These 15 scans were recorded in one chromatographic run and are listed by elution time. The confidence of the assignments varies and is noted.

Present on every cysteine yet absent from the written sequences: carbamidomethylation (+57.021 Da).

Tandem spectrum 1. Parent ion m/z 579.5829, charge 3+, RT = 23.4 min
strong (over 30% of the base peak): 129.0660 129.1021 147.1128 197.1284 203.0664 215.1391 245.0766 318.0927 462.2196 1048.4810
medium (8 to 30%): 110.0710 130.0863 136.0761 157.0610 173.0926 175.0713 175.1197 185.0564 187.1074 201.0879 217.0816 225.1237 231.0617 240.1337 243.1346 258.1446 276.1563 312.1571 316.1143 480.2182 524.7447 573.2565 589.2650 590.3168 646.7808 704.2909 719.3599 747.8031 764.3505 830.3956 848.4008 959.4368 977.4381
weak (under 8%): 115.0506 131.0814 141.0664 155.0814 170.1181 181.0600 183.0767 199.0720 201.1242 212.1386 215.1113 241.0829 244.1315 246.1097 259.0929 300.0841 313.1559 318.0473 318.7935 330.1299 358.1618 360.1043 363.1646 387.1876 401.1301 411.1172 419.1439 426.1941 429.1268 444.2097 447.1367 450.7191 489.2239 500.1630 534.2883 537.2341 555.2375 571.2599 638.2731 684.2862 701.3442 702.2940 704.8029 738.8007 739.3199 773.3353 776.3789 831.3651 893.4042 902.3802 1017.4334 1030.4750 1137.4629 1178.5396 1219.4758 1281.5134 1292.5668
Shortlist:
#1 EISDDEAEEEKGEEK 99%
Annotated peaks: y1 147.1128 | y2 276.1563 | y4 462.2196 | y5 590.3168 | y6 719.3599 | y7 848.4008 | y8 977.4381 | y8++ 489.2239 | y9 1048.4810 | y9++ 524.7447 | y10++ 589.2650 | y11 1292.5668 | y11++ 646.7808 | y12++ 704.2909 | y13++ 747.8031 | b2 243.1346 | b11++ 638.2731 | y1-H2O 129.1021 | y1-NH3 130.0863 | y2-H2O 258.1446 | y3-H2O 387.1876 | y4-H2O 444.2097 | y6-H2O 701.3442 | y7-H2O 830.3956 | y7-NH3 831.3651 | y8-H2O 959.4368 | y8-H2O++ 480.2182 | y9-H2O 1030.4750 | y13-H2O++ 738.8007 | b2-H2O 225.1237 | b3-H2O 312.1571 | a2 215.1391 | internal-EA-CO 173.0926 | internal-SD-CO 175.0713 | internal-EA-H2O 183.0767 | internal-SD-H2O 185.0564 | internal-EA 201.0879 | internal-IS 201.1242 | internal-SD 203.0664 | internal-DE-CO 217.0816 | internal-DD 231.0617 | internal-EE-H2O 241.0829 | internal-DE 245.0766 | internal-EE 259.0929 | internal-SDD-H2O 300.0841 | internal-DEA 316.1143 | internal-SDD 318.0927 | internal-EAE 330.1299 | internal-DDE 360.1043 | internal-SDDE 447.1367
Probable second peptide in the scan: IEDVGSDEEDDSGKDK/3 at m/z 579.92, with b3 358.1618 | y5 534.2883 | y10 1137.4629 | y12 1281.5134

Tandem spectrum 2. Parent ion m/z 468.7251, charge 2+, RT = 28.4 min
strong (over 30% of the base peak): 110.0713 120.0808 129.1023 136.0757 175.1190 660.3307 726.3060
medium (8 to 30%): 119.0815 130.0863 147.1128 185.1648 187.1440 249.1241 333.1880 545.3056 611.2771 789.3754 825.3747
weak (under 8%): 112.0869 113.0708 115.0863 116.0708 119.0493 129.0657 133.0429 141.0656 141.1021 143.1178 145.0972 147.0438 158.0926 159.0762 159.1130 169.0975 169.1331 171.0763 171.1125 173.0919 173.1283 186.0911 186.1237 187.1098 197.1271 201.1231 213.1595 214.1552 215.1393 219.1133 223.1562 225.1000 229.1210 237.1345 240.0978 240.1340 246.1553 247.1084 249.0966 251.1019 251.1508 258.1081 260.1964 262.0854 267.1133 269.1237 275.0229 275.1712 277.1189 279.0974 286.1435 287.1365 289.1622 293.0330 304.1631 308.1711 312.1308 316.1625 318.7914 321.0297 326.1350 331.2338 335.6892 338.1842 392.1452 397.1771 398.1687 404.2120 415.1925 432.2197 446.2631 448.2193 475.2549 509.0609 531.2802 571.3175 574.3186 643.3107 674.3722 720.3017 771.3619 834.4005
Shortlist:
#1 FEDIQER 99%
Annotated peaks: y1 175.1190 | y2 304.1631 | y3 432.2197 | y4 545.3056 | y5 660.3307 | y6 789.3754 | b2 277.1189 | b3 392.1452 | y1-NH3 158.0926 | y2-NH3 287.1365 | y3-NH3 415.1925 | y5-NH3 643.3107 | y6-H2O 771.3619 | a2 249.1241 | Imm-R-NH3 112.0869 | Imm-F 120.0808

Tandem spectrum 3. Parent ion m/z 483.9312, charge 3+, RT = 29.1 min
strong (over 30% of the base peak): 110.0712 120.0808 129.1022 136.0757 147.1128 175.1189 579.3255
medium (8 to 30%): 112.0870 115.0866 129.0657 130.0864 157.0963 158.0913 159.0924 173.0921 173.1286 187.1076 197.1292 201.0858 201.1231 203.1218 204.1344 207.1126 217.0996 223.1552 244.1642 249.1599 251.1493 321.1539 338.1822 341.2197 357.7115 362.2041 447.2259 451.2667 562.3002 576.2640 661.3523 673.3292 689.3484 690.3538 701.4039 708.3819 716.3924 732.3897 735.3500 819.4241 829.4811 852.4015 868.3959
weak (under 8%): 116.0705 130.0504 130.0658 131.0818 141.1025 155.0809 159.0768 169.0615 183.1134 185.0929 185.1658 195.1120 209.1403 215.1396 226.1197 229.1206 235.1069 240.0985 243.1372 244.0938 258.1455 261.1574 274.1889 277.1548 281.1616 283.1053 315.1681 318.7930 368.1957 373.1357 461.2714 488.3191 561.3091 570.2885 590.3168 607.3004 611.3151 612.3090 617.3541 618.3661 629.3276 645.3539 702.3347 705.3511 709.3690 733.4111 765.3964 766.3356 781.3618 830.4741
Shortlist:
#1 KKNEELEQLYR 90%
Annotated peaks: y1 175.1189 | y2 338.1822 | y3 451.2667 | y4 579.3255 | b2++ 129.1022 | b5 629.3276 | b5++ 315.1681 | y1-NH3 158.0913 | y2-NH3 321.1539 | y4-NH3 562.3002 | y5-H2O 690.3538 | b5-H2O 611.3151 | internal-NEE 373.1357 | Imm-R-NH3 112.0870 | Imm-Y 136.0757
Probable second peptide in the scan: FSAAEVTNK/2 at m/z 483.75, with y1 147.1128 | b2 235.1069 | y2 261.1574 | y3 362.2041 | y4 461.2714 | y5 590.3168 | y6 661.3523 | y7 732.3897 | y8 819.4241

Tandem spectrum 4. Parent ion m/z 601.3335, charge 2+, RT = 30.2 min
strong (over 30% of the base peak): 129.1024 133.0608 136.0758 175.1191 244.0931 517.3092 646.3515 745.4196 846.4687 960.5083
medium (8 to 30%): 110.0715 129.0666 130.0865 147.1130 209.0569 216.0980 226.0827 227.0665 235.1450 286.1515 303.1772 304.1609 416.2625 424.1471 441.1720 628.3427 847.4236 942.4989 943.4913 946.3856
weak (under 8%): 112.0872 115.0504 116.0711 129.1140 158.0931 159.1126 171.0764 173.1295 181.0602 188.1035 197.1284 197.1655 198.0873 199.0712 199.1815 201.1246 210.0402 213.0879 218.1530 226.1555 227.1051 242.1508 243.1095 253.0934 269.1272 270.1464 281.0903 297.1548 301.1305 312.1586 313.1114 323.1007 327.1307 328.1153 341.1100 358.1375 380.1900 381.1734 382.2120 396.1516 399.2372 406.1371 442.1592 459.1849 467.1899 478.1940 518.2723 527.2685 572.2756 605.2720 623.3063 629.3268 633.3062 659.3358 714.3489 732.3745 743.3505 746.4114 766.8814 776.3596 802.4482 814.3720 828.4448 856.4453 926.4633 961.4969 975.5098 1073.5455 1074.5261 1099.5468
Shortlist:
#1 KLIDVDHYAK 75%
Annotated peaks: y1 147.1130 | y2 218.1530 | y4 518.2723 | y5 633.3062 | y6 732.3745 | y9 1073.5455 | y1-H2O 129.1024 | y1-NH3 130.0865 | y2-NH3 201.1246 | y6-H2O 714.3489 | Imm-H 110.0715 | Imm-Y 136.0758
Probable second peptide in the scan: DQNTVETLQR/2 at m/z 602.30, with y1 175.1191 | b2 244.0931 | y2 303.1772 | b3 358.1375 | y3 416.2625 | b4 459.1849 | y4 517.3092 | y5 646.3515 | y6 745.4196 | y7 846.4687

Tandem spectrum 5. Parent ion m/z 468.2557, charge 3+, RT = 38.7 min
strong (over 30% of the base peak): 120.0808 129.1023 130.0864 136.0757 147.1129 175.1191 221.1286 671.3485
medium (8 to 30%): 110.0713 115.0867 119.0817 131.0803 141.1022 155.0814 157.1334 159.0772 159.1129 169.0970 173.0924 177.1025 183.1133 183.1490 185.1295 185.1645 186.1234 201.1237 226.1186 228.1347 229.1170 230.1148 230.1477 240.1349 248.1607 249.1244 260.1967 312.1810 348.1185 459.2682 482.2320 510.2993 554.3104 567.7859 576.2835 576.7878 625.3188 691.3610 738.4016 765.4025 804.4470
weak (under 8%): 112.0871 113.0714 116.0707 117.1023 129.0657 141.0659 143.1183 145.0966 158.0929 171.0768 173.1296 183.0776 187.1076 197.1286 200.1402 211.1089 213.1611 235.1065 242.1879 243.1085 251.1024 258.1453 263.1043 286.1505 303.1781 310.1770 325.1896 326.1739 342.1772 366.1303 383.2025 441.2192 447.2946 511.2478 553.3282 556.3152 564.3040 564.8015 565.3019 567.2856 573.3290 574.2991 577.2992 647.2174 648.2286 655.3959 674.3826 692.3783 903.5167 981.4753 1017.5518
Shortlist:
#1 ASVQNVLDEATKK 99%
Annotated peaks: y1 147.1129 | y4 447.2946 | y6 691.3610 | y7 804.4470 | y8 903.5167 | y9 1017.5518 | b2 159.0772 | b3 258.1453 | y1-H2O 129.1023 | y1-NH3 130.0864 | y10-H2O++ 564.3040 | y10-NH3++ 564.8015 | b2-H2O 141.0659 | b3-H2O 240.1349 | b5-H2O 482.2320 | a2 131.0803 | a3 230.1477 | y10-NH3++ 13C 565.3019

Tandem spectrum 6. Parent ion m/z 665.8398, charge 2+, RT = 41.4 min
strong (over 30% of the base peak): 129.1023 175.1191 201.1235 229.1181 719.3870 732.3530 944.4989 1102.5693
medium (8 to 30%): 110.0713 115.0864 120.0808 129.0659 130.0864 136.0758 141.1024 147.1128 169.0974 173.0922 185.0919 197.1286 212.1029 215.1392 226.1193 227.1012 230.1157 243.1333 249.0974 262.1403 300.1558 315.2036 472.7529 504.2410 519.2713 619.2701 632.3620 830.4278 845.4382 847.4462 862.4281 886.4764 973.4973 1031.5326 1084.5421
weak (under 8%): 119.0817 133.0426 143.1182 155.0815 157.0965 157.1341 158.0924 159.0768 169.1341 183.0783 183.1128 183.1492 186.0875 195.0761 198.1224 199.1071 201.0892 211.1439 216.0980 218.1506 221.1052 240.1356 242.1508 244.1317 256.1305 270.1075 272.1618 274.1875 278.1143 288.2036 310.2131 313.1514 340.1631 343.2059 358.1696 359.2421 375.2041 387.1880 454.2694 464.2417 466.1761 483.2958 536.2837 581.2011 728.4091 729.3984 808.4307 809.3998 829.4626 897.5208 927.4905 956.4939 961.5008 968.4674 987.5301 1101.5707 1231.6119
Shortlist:
#1 VEASPQSLCALR 99%
Annotated peaks: y1 175.1191 | y2 288.2036 | y3 359.2421 | y4 519.2713 | y5 632.3620 | y6 719.3870 | y7 847.4462 | y8 944.4989 | y8++ 472.7529 | y9 1031.5326 | y10 1102.5693 | y11 1231.6119 | b2 229.1181 | b3 300.1558 | b4 387.1880 | y1-NH3 158.0924 | y7-NH3 830.4278 | y8-NH3++ 464.2417 | a2 201.1235 | a3 272.1618 | internal-SP-CO 157.0965 | internal-AS 159.0768 | internal-EA-CO 173.0922 | internal-EA-H2O 183.0783 | internal-SP 185.0919 | internal-PQ-CO 198.1224 | internal-EA 201.0892 | internal-QS 216.0980 | internal-PQ 226.1193 | internal-ASP 256.1305 | internal-SPQ 313.1514 | Imm-C(cam) 133.0426
Probable second peptide in the scan: GATQQILDEAER/2 at m/z 665.83, with b2 129.0659 | b3 230.1157 | b4 358.1696 | y4 504.2410 | y5 619.2701 | y6 732.3530 | y7 845.4382 | y8 973.4973

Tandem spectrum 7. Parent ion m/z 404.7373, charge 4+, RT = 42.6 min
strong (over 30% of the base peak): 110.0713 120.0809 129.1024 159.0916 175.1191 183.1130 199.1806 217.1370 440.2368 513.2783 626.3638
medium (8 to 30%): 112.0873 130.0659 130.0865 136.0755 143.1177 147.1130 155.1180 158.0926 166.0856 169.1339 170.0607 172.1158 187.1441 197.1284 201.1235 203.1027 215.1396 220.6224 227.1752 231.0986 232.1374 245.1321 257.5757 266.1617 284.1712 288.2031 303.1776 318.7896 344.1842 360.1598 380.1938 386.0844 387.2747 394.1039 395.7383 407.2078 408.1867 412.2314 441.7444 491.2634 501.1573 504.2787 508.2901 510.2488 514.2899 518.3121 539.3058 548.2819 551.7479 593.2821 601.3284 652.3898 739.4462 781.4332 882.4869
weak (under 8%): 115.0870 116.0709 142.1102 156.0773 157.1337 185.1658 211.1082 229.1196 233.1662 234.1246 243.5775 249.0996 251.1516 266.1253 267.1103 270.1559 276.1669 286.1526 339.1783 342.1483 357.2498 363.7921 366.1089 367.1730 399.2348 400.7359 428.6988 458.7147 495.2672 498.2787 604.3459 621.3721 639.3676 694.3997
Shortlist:
#1 AQKGPGLSKPLVQHR 45%
#2 IHHGRRPRPPHVR picked at isotope +1 10%
More than one sequence is compatible with the scan.
Annotated peaks, taking the likeliest candidate: y1 175.1191 | y3 440.2368 | y3++ 220.6224 | y4 539.3058 | y4++ 270.1559 | y1-NH3 158.0926 | Imm-H 110.0713 | Imm-R-NH3 112.0873
Probable second peptide in the scan: EVMILITGAHK/3 at m/z 404.57, with y1 147.1130 | b2 229.1196 | y2 284.1712 | b3 360.1598 | y4 412.2314 | y5 513.2783 | y6 626.3638 | y7 739.4462

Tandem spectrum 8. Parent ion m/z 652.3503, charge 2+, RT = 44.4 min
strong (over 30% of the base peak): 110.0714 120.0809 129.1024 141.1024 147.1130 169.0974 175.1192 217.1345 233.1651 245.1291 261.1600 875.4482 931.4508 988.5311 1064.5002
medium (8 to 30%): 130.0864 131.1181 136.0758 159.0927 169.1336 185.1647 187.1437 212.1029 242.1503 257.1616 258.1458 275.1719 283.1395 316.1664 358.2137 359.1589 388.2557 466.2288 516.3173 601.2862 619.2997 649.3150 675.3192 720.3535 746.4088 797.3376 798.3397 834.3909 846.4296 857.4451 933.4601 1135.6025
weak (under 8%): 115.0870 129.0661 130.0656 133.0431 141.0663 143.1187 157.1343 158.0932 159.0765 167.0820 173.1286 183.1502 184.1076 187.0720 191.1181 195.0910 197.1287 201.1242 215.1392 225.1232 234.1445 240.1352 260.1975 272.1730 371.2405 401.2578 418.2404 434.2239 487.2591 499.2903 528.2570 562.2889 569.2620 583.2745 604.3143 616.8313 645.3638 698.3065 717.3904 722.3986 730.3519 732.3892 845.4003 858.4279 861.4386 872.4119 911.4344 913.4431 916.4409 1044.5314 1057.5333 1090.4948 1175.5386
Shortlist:
#1 APFLETEQLQK 99%
Annotated peaks: y1 147.1130 | y2 275.1719 | y3 388.2557 | y4 516.3173 | y5 645.3638 | y6 746.4088 | y7 875.4482 | y8 988.5311 | y9 1135.6025 | y10++ 616.8313 | b2 169.0974 | b3 316.1664 | b8 916.4409 | y1-H2O 129.1024 | y1-NH3 130.0864 | y2-H2O 257.1616 | y2-NH3 258.1458 | y4-NH3 499.2903 | y7-H2O 857.4451 | y7-NH3 858.4279 | a2 141.1024 | internal-PFL 358.2137 | internal-TEQ 359.1589 | internal-PFLE 487.2591 | Imm-F 120.0809
Probable second peptide in the scan: FLIPNASQAESK/2 at m/z 652.84, with y2 234.1445 | b2 261.1600 | y4 434.2239 | y6 649.3150 | y7 720.3535 | y8 834.3909 | y9 931.4508 | y10 1044.5314

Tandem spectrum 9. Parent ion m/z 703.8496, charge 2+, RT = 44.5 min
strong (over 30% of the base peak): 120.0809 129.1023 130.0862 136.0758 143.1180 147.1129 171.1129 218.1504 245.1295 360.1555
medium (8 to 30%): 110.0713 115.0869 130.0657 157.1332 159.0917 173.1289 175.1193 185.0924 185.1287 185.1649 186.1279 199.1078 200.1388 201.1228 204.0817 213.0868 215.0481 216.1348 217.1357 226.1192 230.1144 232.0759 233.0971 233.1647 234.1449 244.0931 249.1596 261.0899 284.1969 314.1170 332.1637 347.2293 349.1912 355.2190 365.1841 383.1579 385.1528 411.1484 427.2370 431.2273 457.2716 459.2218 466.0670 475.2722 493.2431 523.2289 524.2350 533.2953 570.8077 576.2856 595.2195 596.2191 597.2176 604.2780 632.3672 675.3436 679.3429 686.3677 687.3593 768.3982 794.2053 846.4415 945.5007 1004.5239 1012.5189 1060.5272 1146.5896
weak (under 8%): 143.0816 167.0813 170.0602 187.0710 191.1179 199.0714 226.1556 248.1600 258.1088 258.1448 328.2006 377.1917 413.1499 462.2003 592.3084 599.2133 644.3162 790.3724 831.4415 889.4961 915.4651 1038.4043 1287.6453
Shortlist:
#1 EMAADSAVVGDITK 90%
Annotated peaks: y1 147.1129 | y2 248.1600 | y5 533.2953 | y6 632.3672 | y9 889.4961 | y10 1004.5239 | y12 1146.5896 | b2 261.0899 | y1-H2O 129.1023 | y1-NH3 130.0862 | b3-H2O 314.1170 | b4-H2O 385.1528 | a2 233.0971

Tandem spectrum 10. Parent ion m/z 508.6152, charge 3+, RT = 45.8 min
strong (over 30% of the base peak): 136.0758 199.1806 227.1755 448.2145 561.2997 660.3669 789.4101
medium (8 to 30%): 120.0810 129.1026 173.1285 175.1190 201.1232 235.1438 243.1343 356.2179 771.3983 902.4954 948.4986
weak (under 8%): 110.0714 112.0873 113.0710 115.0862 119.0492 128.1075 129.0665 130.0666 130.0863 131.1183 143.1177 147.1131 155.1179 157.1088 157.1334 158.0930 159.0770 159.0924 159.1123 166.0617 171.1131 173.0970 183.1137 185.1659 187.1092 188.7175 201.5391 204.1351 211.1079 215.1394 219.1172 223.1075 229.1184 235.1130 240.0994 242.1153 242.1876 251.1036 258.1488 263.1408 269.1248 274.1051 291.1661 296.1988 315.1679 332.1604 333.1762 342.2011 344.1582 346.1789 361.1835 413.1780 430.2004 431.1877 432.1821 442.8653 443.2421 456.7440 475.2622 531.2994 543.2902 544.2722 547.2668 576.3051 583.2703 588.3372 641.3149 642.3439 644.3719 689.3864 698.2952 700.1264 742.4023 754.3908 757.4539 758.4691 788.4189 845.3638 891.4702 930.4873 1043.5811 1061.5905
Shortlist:
#1 VYSILGTTLKDEGK 90%
Annotated peaks: y1 147.1131 | y2 204.1351 | y3 333.1762 | y5 576.3051 | y6 689.3864 | y8 891.4702 | y9 948.4986 | y10 1061.5905 | y10++ 531.2994 | b2 263.1408 | y1-H2O 129.1026 | y1-NH3 130.0863 | y2-NH3 187.1092 | y3-H2O 315.1679 | y4-H2O 430.2004 | y9-H2O 930.4873 | y10-H2O 1043.5811 | b3-H2O 332.1604 | a2 235.1438 | Imm-Y 136.0758
Probable second peptide in the scan: LLEVLSGER/2 at m/z 508.29, with y1 175.1190 | b2 227.1755 | b3 356.2179 | y3 361.1835 | y4 448.2145 | y5 561.2997 | y6 660.3669 | y7 789.4101 | y8 902.4954

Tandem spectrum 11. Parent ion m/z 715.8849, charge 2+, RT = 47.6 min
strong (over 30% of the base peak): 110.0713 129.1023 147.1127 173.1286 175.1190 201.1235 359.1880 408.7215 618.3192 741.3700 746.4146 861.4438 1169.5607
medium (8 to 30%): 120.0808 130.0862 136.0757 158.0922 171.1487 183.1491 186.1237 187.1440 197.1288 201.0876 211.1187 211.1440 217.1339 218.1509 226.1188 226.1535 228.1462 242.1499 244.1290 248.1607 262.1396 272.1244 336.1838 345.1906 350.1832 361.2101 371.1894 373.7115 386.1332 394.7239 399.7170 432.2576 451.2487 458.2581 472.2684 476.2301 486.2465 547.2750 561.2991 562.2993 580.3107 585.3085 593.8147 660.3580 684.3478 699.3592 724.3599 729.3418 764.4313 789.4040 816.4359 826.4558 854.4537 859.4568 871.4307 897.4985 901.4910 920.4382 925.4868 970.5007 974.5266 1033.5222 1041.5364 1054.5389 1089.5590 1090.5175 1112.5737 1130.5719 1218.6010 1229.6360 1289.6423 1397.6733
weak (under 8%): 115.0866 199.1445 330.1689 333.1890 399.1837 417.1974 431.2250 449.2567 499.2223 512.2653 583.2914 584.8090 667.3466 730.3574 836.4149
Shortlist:
#1 [+42.0106]-SSQLNLERAKDK 90%
Annotated peaks: y1 147.1127 | y2 262.1396 | y6 746.4146 | y6++ 373.7115 | b8 970.5007 | b9 1041.5364 | y1-H2O 129.1023 | y1-NH3 130.0862 | y2-H2O 244.1290 | b6-H2O 667.3466 | b9-H2O++ 512.2653
Probable second peptide in the scan: ARPFPDGLAEDIDKGEVSAR/3 at m/z 715.03, with y1 175.1190 | b2 228.1462 | y3 333.1890 | y4 432.2576 | b4 472.2684 | y5 561.2991 | y6 618.3192 | b6 684.3478 | b7 741.3700 | b8 854.4537 | y8 861.4438 | b9 925.4868 | y9 974.5266 | y10 1089.5590 | b11 1169.5607 | y11 1218.6010 | b13 1397.6733

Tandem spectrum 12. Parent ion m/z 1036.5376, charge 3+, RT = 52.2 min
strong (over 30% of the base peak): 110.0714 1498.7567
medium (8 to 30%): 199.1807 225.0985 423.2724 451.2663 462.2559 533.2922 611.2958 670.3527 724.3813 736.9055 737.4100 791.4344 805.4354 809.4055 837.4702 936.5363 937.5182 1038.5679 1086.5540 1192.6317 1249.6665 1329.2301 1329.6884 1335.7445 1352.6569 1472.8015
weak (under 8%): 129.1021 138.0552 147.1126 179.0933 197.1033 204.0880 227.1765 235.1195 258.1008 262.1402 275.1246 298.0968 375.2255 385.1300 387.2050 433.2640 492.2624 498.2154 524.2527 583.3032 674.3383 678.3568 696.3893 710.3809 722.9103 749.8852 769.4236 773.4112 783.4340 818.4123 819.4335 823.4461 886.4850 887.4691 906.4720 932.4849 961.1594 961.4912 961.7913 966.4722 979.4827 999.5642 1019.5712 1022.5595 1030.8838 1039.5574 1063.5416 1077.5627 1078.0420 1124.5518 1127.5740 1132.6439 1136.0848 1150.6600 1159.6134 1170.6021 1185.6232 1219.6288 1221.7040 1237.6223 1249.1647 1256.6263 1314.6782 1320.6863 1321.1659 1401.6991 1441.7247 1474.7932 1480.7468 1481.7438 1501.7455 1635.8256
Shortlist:
#1 LLSHCLLVTLANHHPSEFTPAVHASLDK 99%
Annotated peaks: y1 147.1126 | y2 262.1402 | y3 375.2255 | y4 462.2559 | y5 533.2922 | y6 670.3527 | y7 769.4236 | y9 937.5182 | y10 1038.5679 | y11 1185.6232 | y12 1314.6782 | y13 1401.6991 | y14 1498.7567 | y14++ 749.8852 | y15 1635.8256 | y15++ 818.4123 | y18++ 979.4827 | y20++ 1086.5540 | y21++ 1136.0848 | y22++ 1192.6317 | y23++ 1249.1647 | y26+++ 961.1594 | b2 227.1765 | b4 451.2663 | b5 611.2958 | b6 724.3813 | b7 837.4702 | b8 936.5363 | b10 1150.6600 | b11 1221.7040 | b12 1335.7445 | b13 1472.8015 | b13++ 736.9055 | b14++ 805.4354 | b22++ 1219.6288 | y1-H2O 129.1021 | y8-NH3 823.4461 | y14-H2O 1480.7468 | y14-NH3 1481.7438 | y15-H2O++ 809.4055 | y20-NH3++ 1078.0420 | y21-NH3++ 1127.5740 | y24-NH3++ 1320.6863 | b4-H2O 433.2640 | b9-H2O 1019.5712 | b10-H2O 1132.6439 | b19-NH3++ 1077.5627 | a2 199.1807 | a4 423.2724 | a5 583.3032 | a6 696.3893 | prec-NH3+++ 1030.8838 | internal-SH-CO 197.1033 | internal-SH 225.0985 | internal-HP 235.1195 | internal-HH 275.1246 | internal-HC 298.0968 | internal-SHC 385.1300 | internal-CLL 387.2050 | internal-LSHC 498.2154 | Imm-H 110.0714 | b13++ 13C 737.4100 | y26+++ 13C 961.4912 | y23++ 13C 1249.6665

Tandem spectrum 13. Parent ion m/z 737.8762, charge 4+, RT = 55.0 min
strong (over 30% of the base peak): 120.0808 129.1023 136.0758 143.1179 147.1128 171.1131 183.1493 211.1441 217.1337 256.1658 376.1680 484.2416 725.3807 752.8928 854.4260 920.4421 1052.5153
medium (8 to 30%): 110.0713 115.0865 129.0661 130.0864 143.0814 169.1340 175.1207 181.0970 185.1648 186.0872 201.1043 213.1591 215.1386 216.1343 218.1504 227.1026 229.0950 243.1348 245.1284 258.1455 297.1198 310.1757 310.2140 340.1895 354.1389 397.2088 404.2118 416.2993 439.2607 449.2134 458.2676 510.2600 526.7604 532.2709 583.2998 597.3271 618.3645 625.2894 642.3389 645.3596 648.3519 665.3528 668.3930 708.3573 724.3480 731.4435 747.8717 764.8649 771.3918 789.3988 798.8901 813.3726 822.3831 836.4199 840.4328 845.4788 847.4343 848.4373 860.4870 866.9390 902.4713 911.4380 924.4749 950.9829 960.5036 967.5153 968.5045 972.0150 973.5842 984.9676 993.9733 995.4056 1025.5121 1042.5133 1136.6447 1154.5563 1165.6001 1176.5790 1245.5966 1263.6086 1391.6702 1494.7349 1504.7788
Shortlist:
#1 AALVGGTTMVM[+15.9949]GHVLPDKETSLVDAYEK 45%
#2 AALVGGTTM[+15.9949]VMGHVLPDKETSLVDAYEK 45%
The peaks do not settle the modification site.
Annotated peaks, taking the likeliest candidate: y1 147.1128 | y4 510.2600 | y5 625.2894 | y6 724.3480 | y8 924.4749 | y9 1025.5121 | y10 1154.5563 | y13 1494.7349 | y13++ 747.8717 | y17++ 950.9829 | b2 143.0814 | b3 256.1658 | y1-H2O 129.1023 | y1-NH3 130.0864 | y2-H2O 258.1455 | a2 115.0865 | Imm-H 110.0713 | Imm-Y 136.0758

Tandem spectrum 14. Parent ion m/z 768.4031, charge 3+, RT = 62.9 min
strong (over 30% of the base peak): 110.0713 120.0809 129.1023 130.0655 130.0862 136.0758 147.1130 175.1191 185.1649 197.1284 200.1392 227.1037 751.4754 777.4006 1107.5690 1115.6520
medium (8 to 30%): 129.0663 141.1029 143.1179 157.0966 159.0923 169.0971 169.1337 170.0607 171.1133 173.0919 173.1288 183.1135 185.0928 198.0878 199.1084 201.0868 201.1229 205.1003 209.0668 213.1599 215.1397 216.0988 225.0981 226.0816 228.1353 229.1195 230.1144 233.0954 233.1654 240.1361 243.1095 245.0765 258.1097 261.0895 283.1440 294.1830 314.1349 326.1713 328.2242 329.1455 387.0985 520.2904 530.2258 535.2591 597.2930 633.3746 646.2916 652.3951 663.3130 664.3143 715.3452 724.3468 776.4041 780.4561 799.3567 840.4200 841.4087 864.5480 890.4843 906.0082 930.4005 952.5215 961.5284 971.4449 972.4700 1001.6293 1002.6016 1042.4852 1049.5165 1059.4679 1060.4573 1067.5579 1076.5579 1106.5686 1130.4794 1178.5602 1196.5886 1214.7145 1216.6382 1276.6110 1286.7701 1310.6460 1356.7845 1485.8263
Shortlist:
#1 QNYSPEVEAAVNHLVNLHLR 90%
Annotated peaks: y1 175.1191 | y5 652.3951 | y7 864.5480 | y9 1115.6520 | y10 1214.7145 | y12 1356.7845 | y13 1485.8263 | y16++ 906.0082 | b2 243.1095 | b2-H2O 225.0981 | b2-NH3 226.0816 | b8-NH3 930.4005 | Imm-H 110.0713 | Imm-Y 136.0758
Probable second peptide in the scan: EDLECLIQEQMK/2 at m/z 768.35, with y1 147.1130 | b2 245.0765 | y4 535.2591 | y5 663.3130 | y6 776.4041 | y8 1049.5165 | y9 1178.5602

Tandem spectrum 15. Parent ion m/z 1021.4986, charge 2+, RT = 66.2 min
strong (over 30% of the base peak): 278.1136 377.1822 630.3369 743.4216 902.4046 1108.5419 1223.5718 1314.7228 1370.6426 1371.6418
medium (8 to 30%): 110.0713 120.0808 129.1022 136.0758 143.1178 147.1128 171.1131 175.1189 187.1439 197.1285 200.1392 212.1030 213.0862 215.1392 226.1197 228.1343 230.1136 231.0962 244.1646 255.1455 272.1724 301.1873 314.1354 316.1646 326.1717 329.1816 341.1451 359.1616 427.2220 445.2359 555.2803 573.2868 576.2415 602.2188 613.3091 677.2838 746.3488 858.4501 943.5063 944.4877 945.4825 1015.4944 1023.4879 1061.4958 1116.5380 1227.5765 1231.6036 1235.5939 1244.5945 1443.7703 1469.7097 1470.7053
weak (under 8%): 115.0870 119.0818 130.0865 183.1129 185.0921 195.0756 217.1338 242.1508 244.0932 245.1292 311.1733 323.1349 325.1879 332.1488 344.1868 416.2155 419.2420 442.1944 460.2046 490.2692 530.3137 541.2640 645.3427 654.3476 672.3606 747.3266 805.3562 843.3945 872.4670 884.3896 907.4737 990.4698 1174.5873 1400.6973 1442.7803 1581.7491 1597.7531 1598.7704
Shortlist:
#1 LTETQVFDYSDIPNFPR 99%
Annotated peaks: y1 175.1189 | y2 272.1724 | y3 419.2420 | y5 630.3369 | y6 743.4216 | y7 858.4501 | y8 945.4825 | y9 1108.5419 | y10 1223.5718 | y11 1370.6426 | y12 1469.7097 | y13 1597.7531 | b2 215.1392 | b3 344.1868 | b4 445.2359 | b5 573.2868 | b6 672.3606 | y2-NH3 255.1455 | y5-NH3 613.3091 | b2-H2O 197.1285 | b3-H2O 326.1717 | b4-H2O 427.2220 | b5-H2O 555.2803 | b6-H2O 654.3476 | a2 187.1439 | internal-TQV-H2O 311.1733 | internal-TET-H2O 314.1354 | internal-IPN 325.1879 | internal-TQV 329.1816 | internal-TET 332.1488 | internal-TETQ 460.2046 | Imm-F 120.0808 | Imm-Y 136.0758 | y11 13C 1371.6418 | y12 13C 1470.7053
Probable second peptide in the scan: YNVLPEKEDFPFALGVQTLPQTCDGPK/3 at m/z 1021.84, with y1 147.1128 | y2 244.1646 | b2 278.1136 | y3 301.1873 | b3 377.1822 | y4 416.2155 | b4 490.2692 | y7 805.3562 | y8 902.4046 | y9 1015.4944 | y10 1116.5380 | b10 1235.5939 | y11 1244.5945

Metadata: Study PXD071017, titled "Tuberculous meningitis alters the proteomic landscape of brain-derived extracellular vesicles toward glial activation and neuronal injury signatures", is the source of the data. The material is from Oryctolagus cuniculus. Recorded for this sample: material: brain-derived extracellular vesicles. Cleaved with trypsin. Instrument | Orbitrap Exploris 240.